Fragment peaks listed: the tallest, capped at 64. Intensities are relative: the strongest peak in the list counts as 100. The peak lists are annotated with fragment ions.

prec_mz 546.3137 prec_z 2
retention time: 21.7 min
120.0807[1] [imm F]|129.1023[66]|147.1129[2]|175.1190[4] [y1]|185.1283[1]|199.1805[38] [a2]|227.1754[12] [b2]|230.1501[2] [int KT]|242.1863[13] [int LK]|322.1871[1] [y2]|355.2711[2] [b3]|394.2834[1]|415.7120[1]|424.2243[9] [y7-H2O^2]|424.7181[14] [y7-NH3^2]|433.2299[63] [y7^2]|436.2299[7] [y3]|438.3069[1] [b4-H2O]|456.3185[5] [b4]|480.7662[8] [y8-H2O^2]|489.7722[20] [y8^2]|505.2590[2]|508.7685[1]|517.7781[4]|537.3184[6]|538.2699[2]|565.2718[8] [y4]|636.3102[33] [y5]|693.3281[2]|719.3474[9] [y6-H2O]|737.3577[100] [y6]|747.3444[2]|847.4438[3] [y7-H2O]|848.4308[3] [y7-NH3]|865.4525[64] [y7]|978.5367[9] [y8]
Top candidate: ILKTAENFR
P(correct): 99%
Other candidates: n/a
Precursor error: -0.6 ppm
Observed mass: 1090.613 Da
Order not fixed by the main ion series: none

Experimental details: Sample details: run type: standard. Fragmented using HCD. The sample consists of synthetic peptides.